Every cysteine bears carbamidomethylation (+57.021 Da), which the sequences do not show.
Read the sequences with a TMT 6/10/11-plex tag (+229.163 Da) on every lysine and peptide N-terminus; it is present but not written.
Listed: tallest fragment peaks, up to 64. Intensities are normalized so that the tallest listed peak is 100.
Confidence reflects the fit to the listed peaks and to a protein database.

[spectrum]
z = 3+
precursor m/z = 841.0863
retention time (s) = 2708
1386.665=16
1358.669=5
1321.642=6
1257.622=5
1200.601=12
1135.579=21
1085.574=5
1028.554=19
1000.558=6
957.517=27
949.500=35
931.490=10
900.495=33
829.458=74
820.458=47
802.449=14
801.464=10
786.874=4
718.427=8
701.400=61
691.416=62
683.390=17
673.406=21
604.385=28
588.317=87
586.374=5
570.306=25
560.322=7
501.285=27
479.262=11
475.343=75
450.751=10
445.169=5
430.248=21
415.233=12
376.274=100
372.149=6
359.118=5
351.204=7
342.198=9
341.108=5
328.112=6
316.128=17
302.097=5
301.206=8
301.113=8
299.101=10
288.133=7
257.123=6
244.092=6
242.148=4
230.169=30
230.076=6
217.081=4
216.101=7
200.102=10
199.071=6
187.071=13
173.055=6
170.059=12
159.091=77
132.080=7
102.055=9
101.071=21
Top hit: AEASIQAGAGDGEWEESEVK
Estimated confidence: 99%
Mods: only the fixed ones
Molecular formula: C102[13C]8H171N25[15N]2O40
Calculated mass: 2520.2386 Da
Bonds covered: 19 of 19
From protein: Neuroblast differentiation-associated protein AHNAK (AHNAK, Q09666)
Position in protein: 5687-5706
Protein's organism: Homo sapiens
Observed mass: 2520.237 Da
Residues whose order the peaks leave open: none
Assignments: Q immonium at 101.071; E immonium at 102.055; W immonium at 159.091; internal GD at 173.055; internal GE at 187.071; internal ES-H2O at 199.071; internal QA at 200.102; internal ES at 217.081; internal GDG at 230.076; intact tag at 230.169; internal IQ at 242.148; internal AGD at 244.092; internal QAG at 257.123; internal EW-CO at 288.133; internal GAGD at 301.113; b1+ at 301.206; internal DGE at 302.097; internal EW at 316.128; internal GDGE at 359.118; y1+ at 376.274; b2+ at 430.248; internal EWE at 445.169; y2+ at 475.343; b3+ at 501.285; a4+ at 560.322; b4-H2O+ at 570.306; y3-H2O+ at 586.374; b4+ at 588.317; y3+ at 604.385; y4-H2O+ at 673.406; b5-H2O+ at 683.390; y4+ at 691.416; b5+ at 701.400; a6+ at 801.464; y5-H2O+ at 802.449; y5+ at 820.458; b6+ at 829.458; b7+ at 900.495; y6-H2O+ at 931.490; y6+ at 949.500; b8+ at 957.517; a9+ at 1000.558; b9+ at 1028.554; b10+ at 1085.574; y7+ at 1135.579; b11+ at 1200.601; b12+ at 1257.622; y9+ at 1321.642; a13+ at 1358.669; b13+ at 1386.665

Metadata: The sample was taken from Homo sapiens. Sample conditions: strain: A549; material: cells; time: 3 days after transfection; medium: DMEM with 10% fetal calf serum; mixed conditions: siControl and siKMT9alpha knock-down, 4 replicates each. The protease here was trypsin. The peptide ions were fragmented by HCD; the mass spectrometer was Q Exactive.